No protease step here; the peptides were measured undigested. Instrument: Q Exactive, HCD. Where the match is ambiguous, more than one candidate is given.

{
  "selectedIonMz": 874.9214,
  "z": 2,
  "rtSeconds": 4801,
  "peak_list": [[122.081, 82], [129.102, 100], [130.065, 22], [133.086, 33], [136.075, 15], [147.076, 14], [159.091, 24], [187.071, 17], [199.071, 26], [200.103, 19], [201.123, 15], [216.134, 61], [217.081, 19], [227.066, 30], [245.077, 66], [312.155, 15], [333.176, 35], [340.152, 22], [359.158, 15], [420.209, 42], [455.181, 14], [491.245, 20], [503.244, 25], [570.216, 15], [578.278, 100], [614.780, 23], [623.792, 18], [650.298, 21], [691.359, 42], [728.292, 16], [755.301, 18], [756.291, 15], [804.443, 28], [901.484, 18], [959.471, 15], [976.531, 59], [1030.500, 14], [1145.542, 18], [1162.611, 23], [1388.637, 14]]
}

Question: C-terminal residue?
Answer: Residue: glycine (G).

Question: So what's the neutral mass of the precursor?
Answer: 1747.828 Da, the result of (m/z minus 1.00728) times 2.

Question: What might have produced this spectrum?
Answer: EDLDNWTALISASKEG
ID confidence: 99%

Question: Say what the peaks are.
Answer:
immonium W 159.091
y_2-H2O 187.071
internal IS 201.123
internal SK 216.134
a_2 217.081
b_2-H2O 227.066
b_2 245.077
y_3 333.176
b_3-H2O 340.152
y_4 420.209
b_4-H2O 455.181
y_5 491.245
y_6 578.278
y_7 691.359
b_6-H2O 755.301
y_8 804.443
y_10 976.531
y_11 1162.611

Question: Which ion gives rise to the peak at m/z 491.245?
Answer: Assignment for m/z 491.245: y_5, i.e. the last 5 residues (ASKEG), charge 1+.

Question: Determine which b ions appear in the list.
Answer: b2.

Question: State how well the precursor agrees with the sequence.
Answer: Since the calculated m/z is 874.9205, the error works out to +1.0 ppm.

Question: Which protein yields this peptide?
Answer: Kinase D-interacting substrate of 220 kDa (KIDINS220, Q9ULH0), residues 67 to 82.